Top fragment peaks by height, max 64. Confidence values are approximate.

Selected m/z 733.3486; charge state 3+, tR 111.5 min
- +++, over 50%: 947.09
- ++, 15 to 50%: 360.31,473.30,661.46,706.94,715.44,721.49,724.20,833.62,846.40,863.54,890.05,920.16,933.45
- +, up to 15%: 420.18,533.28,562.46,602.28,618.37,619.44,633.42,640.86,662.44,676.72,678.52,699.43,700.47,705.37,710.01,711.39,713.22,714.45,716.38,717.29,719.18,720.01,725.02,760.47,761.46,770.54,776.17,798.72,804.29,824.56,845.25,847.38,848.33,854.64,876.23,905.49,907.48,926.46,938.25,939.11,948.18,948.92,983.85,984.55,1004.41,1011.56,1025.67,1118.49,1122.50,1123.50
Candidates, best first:
#1 [Carbamidomethyl]-TFNIDLDKNFSDEEIGAGR | uncertain
Measured neutral mass: 2197.024 Da
Fragment assignments:
y4	360.31
b3	420.18
y5	473.30
b4	533.28
y6	602.28
b10++	633.42
b11++	676.72
y14++	776.17
b13++	798.72
y15-H2O++	824.56
y15++	833.62
y8	846.40
y8 13C	847.38
b14++	863.54
y16++	890.05
b15++	920.16
y9	933.45
y17++	947.09
b16++	948.92
b17++	983.85
y18-H2O++	1011.56
b9	1118.49

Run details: The analysed material came from Magallana gigas. Sample conditions: material: gill mitochondria; extract: phosphoprotein-enriched mitochondrial proteins. Digest: trypsin. Fragmented by CID. Fragment tolerance: 0.5 m/z.